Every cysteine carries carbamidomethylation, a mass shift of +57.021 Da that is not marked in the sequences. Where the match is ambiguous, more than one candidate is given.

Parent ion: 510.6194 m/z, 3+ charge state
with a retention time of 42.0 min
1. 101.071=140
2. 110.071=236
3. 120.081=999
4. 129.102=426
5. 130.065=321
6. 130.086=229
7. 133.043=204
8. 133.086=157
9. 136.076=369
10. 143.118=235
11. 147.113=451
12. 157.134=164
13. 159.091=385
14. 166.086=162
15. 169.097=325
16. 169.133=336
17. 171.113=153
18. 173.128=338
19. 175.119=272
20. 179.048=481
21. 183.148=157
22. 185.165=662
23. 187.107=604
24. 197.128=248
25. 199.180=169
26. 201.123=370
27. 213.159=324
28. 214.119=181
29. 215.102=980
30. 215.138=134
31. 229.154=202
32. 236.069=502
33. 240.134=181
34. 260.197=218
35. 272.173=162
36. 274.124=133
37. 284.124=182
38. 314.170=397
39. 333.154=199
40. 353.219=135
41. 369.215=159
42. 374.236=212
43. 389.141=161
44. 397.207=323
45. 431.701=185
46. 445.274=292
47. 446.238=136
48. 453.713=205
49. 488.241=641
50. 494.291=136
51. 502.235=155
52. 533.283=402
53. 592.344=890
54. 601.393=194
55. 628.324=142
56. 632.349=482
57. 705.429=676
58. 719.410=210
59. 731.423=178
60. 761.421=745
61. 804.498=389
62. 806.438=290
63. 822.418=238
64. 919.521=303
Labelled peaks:
y1: 175.119
y2: 272.173
y4: 533.283
y5: 632.349
y6: 731.423
b2: 214.119
imm. F: 120.081
Candidate sequences: {"VNALVNTSVVFNPR": "probable"}
Modified residues: none | Precursor mass error: +0.1 ppm | Share of listed intensity explained: 13% | Bond coverage: 6 of 13 | Observed mass: 1528.836 Da
Likely interfering peptide: VDVLFANIK, charge 2, m/z 509.80; its peaks: y1 147.113, b2 215.102, y2 260.197, b3 314.170, y4 445.274, y5 592.344, y6 705.429, y7 804.498, y8 919.521

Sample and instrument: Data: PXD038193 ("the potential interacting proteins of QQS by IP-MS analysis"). This one is from Arabidopsis thaliana. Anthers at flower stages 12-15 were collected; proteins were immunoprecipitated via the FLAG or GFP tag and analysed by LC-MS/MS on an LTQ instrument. The sample: material: anthers; time: flower stage 12-15; genotype: wild type; extract: anti-FLAG immunoprecipitation. The digestion used trypsin. Peptides were fragmented with HCD and the spectra were recorded on LTQ.